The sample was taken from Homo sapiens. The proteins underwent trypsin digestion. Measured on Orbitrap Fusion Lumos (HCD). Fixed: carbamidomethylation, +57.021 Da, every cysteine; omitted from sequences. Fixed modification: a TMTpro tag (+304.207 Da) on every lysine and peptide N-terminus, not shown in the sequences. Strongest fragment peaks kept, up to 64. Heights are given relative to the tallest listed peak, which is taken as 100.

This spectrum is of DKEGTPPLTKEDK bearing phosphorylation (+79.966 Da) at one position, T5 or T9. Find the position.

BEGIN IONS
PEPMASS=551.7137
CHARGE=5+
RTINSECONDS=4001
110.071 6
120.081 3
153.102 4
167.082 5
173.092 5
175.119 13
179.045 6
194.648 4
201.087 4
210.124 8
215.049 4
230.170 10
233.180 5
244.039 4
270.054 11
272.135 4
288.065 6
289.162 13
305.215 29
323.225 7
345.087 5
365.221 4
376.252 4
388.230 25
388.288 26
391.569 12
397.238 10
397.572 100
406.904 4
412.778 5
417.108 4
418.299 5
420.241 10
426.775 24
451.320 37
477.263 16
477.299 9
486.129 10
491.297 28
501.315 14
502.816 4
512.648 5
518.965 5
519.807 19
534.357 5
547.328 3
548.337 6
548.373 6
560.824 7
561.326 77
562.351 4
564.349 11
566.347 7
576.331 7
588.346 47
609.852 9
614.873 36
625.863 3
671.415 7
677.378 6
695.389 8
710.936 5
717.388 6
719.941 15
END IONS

DKEGT(ph)PPLTKEDK, modified at T5. Evidence: y5++ at 614.873, y6++ at 671.415 and y7++ at 719.941. Fits T5. Does not fit T9.

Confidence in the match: 99%
Fragment ions: 451.320 y1 | 566.347 y2 | 695.389 y3 | 564.349 y4++ | 614.873 y5++ | 671.415 y6++ | 719.941 y7++ | 512.648 y8+++ | 420.241 b1 | 426.775 b2++ | 491.297 b3++ | 519.807 b4++ | 548.337 y2-H2O | 677.378 y3-H2O | 710.936 y7-H2O++ | 561.326 b5-H3PO4++ | 609.852 b6-H3PO4++ | 305.215 whole tag